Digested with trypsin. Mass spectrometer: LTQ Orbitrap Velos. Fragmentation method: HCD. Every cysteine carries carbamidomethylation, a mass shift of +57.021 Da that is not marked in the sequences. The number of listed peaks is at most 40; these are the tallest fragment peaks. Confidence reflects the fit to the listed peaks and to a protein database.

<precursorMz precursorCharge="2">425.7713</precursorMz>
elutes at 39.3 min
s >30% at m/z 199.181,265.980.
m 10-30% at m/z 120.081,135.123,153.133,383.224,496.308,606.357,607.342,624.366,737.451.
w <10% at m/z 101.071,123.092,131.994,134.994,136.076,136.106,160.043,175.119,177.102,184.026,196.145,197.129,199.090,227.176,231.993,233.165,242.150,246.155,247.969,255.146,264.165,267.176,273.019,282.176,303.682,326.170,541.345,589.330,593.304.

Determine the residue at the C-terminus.
Lysine [K].

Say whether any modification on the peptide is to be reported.
Yes (a heavy SILAC label on K7).

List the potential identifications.
LLQLTEK[Label:13C(6)] (confidence 99%)

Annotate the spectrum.
y1 at 153.133 | y2 at 282.176 | y3 at 383.224 | y4 at 496.308 | y5 at 624.366 | y6 at 737.451 | b2 at 227.176 | y1-18 at 135.123 | y1-17 at 136.106 | y2-18 at 264.165 | y5-18 at 606.357 | y5-17 at 607.342 | y5-18(2+) at 303.682 | a2 at 199.181 | internal-LQ at 242.150 | Imm-Q at 101.071

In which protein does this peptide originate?
Spectrin beta chain, non-erythrocytic 1 (Sptbn1, Q62261), residues 1992 to 1998.

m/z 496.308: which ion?
Peak at m/z 496.308, assigned y4: the last 4 residues (LTEK), charge 1+.

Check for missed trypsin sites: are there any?
No, none.